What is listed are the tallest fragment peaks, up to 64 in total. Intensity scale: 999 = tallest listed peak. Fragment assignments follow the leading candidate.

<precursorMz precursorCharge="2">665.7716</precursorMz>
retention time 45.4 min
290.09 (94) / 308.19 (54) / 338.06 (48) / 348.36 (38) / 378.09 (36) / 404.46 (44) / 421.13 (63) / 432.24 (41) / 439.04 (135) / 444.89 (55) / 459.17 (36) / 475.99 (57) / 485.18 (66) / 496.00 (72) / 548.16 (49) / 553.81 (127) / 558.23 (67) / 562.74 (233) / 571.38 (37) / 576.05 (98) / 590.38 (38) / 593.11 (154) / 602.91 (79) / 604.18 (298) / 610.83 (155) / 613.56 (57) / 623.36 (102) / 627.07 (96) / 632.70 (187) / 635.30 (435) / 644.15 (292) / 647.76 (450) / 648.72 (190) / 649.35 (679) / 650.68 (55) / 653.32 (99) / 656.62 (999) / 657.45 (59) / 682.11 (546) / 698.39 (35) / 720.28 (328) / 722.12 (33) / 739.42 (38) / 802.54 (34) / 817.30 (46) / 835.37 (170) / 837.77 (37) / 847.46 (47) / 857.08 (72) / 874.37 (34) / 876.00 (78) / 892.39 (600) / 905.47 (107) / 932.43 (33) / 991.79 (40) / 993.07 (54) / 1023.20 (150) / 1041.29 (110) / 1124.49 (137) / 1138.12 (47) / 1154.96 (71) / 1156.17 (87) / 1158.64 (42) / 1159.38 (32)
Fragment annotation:
precursor-H2O++: 656.62
y5: 649.35
y8: 892.39
b6: 682.11
y6: 720.28
y10++: 562.74
y7: 835.37
b5-H2O: 593.11
y9: 1023.20
y10: 1124.49
b3: 439.04
y10-H2O++: 553.81
b9: 1041.29
y2 or b2-H2O: 290.09
b10: 1156.17
b4: 496.00
b3-H2O: 421.13
b2: 308.19
y7-H2O: 817.30
y8-H2O: 874.37
First choice: [+43.0058]-YTMGDAPDFDR [fairly confident, 90%]
Modifications: carbamylation on the N-terminus; Calculated monoisotopic mass: 1329.5296 Da; Error: -0.7 ppm; Share of listed intensity explained: 54%; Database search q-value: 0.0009; Precursor neutral mass: 1329.529 Da

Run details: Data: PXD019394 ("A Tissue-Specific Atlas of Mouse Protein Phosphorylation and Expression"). The origin of the sample is Mus musculus. Conditions of this sample: run type: fraction series; material: testis; extract: phosphopeptides, SCX-IMAC enrichment; fraction: 3. Enzymatic digestion was performed using trypsin. Run on LTQ Orbitrap, fragmented with CID. Low-resolution MS/MS; allow 0.5 m/z on fragment masses.